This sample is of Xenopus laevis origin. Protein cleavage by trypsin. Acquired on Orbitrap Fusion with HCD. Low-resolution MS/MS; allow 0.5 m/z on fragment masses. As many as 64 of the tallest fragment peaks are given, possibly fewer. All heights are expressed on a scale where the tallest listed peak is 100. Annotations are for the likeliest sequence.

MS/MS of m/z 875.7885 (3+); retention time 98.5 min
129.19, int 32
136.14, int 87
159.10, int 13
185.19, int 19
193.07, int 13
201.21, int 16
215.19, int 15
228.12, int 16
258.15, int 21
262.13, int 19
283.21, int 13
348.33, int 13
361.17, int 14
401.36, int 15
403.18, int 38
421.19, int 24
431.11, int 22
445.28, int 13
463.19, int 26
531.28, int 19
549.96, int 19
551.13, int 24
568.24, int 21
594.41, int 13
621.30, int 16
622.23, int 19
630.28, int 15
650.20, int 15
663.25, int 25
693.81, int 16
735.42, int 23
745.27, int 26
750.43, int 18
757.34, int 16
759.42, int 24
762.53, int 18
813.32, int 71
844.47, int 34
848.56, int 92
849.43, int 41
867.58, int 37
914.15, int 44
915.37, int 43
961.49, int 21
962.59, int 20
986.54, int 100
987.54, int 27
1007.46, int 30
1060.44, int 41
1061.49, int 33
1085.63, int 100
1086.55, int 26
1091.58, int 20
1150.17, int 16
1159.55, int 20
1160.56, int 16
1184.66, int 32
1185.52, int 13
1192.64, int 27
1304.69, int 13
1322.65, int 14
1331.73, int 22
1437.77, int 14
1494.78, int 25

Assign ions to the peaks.
ion	m/z
y4	531.28
y5 +V	630.28
y6 +E	759.42
y9 +SDV	1060.44
y10 +V	1159.55
y11 +Y	1322.65
y12 +D	1437.77
b6	622.23
b7 +L	735.42
b8 +L	848.56
b9 +L	961.49
imm Y	136.14
b8 isotope	849.43
y9 isotope	1061.49
y10 isotope	1160.56

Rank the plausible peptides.
1. ANHADILLLNLDYVSDVEVINER (secure)

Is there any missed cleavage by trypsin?
It has none.

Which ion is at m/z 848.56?
That peak, m/z 848.56, is b8: the first 8 residues (ANHADILL), charge 1+.